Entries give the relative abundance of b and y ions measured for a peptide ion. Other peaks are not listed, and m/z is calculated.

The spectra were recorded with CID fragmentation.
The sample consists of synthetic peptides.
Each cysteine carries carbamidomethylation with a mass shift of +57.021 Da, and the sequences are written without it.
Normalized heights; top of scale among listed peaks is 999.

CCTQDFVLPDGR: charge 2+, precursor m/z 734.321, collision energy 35
232.14 133 y2
321.07 38 b2
347.17 54 y3
402.22 2 y7++
422.12 21 b3
444.22 999 y4
550.17 54 b4
557.30 560 y5
574.29 14 y10++
654.31 16 y11++
656.37 119 y6
665.20 95 b5
803.44 131 y7
812.27 55 b6
911.34 300 b7
918.47 82 y8
1024.42 642 b8
1046.53 46 y9
1121.48 26 b9
1147.57 92 y10
1236.50 29 b10
1293.52 8 b11
1307.60 1 y11

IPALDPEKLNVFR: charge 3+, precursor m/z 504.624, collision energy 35
175.12 15 y1
211.13 80 y3++
211.14 80 b2
268.15 4 y4++
282.18 69 b3
322.19 52 y2
324.70 33 y5++
395.27 31 b4
421.26 59 y3
432.74 14 b8++
489.29 13 b9++
510.29 304 b5
535.30 191 y4
546.31 10 b10++
559.30 186 y9++
595.84 7 b11++
607.34 6 b6
615.85 176 y10++
648.38 251 y5
651.36 783 y11++
669.38 6 b12++
699.89 999 y12++
736.39 41 b7
776.48 181 y6
864.48 32 b8
905.52 26 y7
977.57 1 b9
1002.57 21 y8
1091.61 1 b10
1117.60 2 y9
1190.68 1 b11
1230.68 1 y10

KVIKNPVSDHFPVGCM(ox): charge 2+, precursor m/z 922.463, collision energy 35
326.08 36 y2
341.25 56 b3
383.11 86 y3
469.35 141 b4
482.17 24 y4
489.69 2 y8++
491.29 6 b9++
533.21 5 y9++
579.23 825 y5
583.39 67 b5
633.35 37 b11++
680.45 14 b6
681.88 22 b12++
688.29 7 y12++
726.29 292 y6
731.41 309 b13++
752.34 76 y13++
759.92 81 b14++
779.51 160 b7
808.88 224 y14++
839.94 456 b15++
858.42 223 y15++
863.35 497 y7
866.55 73 b8
978.38 72 y8
981.57 531 b9
1065.41 173 y9
1118.63 322 b10
1164.48 24 y10
1261.53 428 y11
1265.70 999 b11
1362.75 15 b12
1375.58 222 y12
1461.82 117 b13
1503.67 61 y13
1518.84 37 b14
1616.76 11 y14
1678.87 6 b15
1715.82 4 y15

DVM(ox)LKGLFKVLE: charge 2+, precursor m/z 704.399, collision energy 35
215.10 46 b2
261.14 274 y2
360.21 66 y3
362.14 733 b3
387.21 2 b7++
403.24 3 y7++
467.29 176 y8++
475.22 273 b4
488.31 365 y4
523.83 314 y9++
524.80 66 b9++
574.33 807 b10++
597.35 432 y10++
603.32 69 b5
630.87 999 b11++
635.38 250 y5
646.89 709 y11++
660.34 57 b6
748.46 62 y6
773.42 294 b7
805.48 835 y7
920.49 436 b8
933.58 518 y8
1046.66 391 y9
1048.59 405 b9
1147.65 386 b10
1193.70 39 y10
1260.74 32 b11

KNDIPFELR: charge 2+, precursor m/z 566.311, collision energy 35
175.12 23 y1
236.13 1 b4++
243.15 41 b2
288.20 283 y2
331.19 5 y5++
358.17 108 b3
358.19 108 b6++
387.73 4 y6++
417.25 14 y3
422.71 3 b7++
471.26 187 b4
479.26 4 b8++
502.26 6 y8++
661.37 999 y5
715.38 8 b6
774.45 269 y6
844.42 270 b7
889.48 221 y7
957.50 24 b8
1003.52 687 y8